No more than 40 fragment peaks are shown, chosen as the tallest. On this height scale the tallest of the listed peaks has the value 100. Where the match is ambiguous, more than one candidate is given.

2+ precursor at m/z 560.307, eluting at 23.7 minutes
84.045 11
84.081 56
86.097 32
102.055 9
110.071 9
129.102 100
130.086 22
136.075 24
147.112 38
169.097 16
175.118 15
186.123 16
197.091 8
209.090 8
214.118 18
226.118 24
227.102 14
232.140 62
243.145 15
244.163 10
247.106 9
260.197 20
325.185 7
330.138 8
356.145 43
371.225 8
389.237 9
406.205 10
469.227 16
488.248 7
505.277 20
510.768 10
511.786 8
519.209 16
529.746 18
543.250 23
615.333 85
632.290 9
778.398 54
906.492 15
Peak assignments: 147.112 y1 | 260.197 y2 | 389.237 y3 | 615.333 y5 | 778.398 y6 | 906.492 y7 | 510.768 y8(2+) | 214.118 b2 | 505.277 b4 | 129.102 y1-H2O | 130.086 y1-NH3 | 371.225 y3-H2O | 197.091 b2-NH3 | 325.185 b3-NH3 | 488.248 b4-NH3 | 186.123 a2 | 209.090 internal PE-H2O | 227.102 internal PE | 243.145 internal NK | 356.145 internal PEE | 406.205 internal NKY | 469.227 internal PEEI | 519.209 internal YPEE | 84.045 E-H2O immonium | 84.081 K-NH3 immonium | 86.097 L/I immonium | 102.055 E immonium | 136.075 Y immonium
Best hit: VNKYPEEIK
Est. probability: 99%
Elemental formula: C51H82N12O16
Share of listed intensity explained: 77%
Bond coverage: 7 of 8
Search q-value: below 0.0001
Source protein: ATPeF0D (MEDL_6716, A0A8S3Q7P2)
Position in protein: 42-50
Observed mass: 1118.599 Da
Order taken from the database: P5-E6

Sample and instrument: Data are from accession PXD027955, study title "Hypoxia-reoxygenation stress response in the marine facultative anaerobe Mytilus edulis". The sample derives from Mytilus edulis. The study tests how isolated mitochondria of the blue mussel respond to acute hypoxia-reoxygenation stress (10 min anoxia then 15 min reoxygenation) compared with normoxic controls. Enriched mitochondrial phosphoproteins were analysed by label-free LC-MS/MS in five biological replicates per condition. Sample details: material: digestive gland mitochondria; extract: phosphoprotein enrichment; treatment: normoxic control. Protein digestion was performed with trypsin. Which instrument? Q Exactive.